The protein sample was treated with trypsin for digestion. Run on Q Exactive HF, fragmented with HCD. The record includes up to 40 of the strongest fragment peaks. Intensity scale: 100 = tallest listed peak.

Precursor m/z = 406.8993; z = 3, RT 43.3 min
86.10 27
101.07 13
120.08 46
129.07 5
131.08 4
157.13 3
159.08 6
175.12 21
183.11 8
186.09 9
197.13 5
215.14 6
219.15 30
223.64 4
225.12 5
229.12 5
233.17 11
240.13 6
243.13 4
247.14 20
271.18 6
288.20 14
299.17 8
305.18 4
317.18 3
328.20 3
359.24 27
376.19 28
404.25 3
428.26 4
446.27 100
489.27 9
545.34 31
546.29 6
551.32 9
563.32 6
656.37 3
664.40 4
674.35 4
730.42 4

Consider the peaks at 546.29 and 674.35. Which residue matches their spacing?
The distance between the peaks is 128.06, which fits the residue mass of glutamine (Q), 128.06.

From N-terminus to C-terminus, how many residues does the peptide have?
11 residues in total.

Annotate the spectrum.
y(1) (175.12), y(2) (288.20), y(3) (359.24), y(4) (446.27), y(4)^2 (223.64), y(5) (545.34), y(7) (730.42), b(2) (247.14), b(3) (376.19), b(4) (489.27), b(5) (546.29), b(6) (674.35), y(2)-NH3 (271.18), y(4)-H2O (428.26), y(6)-NH3 (656.37), y(6)-H2O^2 (328.20), a(2) (219.15), internal SA-CO (131.08), internal SA (159.08), internal GQ (186.09), internal EL-CO (215.14), internal EL-H2O (225.12), internal VE (229.12), internal EL (243.13), internal LGQ (299.17), immonium L/I (86.10), immonium Q (101.07), immonium F (120.08)

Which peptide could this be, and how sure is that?
FVELGQVSAIR
Confidence: 99%

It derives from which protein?
Phycobiliprotein ApcE (apcE, Q55544), residues 691 to 701.